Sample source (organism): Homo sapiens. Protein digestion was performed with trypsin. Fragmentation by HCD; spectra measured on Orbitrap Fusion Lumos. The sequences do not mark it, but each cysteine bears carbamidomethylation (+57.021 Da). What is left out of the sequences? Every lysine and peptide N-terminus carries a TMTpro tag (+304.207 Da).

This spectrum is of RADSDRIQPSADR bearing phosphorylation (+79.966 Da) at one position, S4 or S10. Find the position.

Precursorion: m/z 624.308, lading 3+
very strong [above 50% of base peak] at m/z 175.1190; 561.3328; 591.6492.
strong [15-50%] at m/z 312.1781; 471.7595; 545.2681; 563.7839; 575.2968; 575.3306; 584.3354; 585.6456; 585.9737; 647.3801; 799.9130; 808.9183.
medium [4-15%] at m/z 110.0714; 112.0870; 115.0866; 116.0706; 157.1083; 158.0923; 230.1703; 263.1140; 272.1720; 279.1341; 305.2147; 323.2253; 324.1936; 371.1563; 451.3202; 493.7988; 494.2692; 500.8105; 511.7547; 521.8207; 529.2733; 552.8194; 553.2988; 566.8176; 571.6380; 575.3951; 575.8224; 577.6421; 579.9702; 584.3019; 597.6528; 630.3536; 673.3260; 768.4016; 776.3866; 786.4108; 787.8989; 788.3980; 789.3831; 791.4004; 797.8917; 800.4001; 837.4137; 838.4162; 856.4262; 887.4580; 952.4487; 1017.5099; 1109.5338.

The modification lies on S4, hence RADS(+79.97)DRIQPSADR. ion(s): y(8)²⁺ at 471.7595, y(5) at 545.2681 and y(7) at 786.4108 | fits: S4 | does not fit: S10.

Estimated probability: 0.99
Ions assigned: 112.09 = immonium R-NH3 | 157.11 = y(1)-H2O | 158.09 = y(1)-NH3 | 175.12 = y(1) | 305.21 = cleaved tag | 324.19 = b(3)²⁺ | 371.16 = internal PSAD | 471.76 = y(8)²⁺ | 494.27 = b(6)-H3PO4²⁺ | 529.27 = y(9)²⁺ | 545.27 = y(5) | 563.78 = y(10)-H3PO4²⁺ | 591.65 = precursor-H3PO4³⁺ | 630.35 = b(3)-NH3 | 647.38 = b(3) | 673.33 = y(6) | 768.40 = y(7)-H2O | 786.41 = y(7) | 799.91 = b(12)-H3PO4²⁺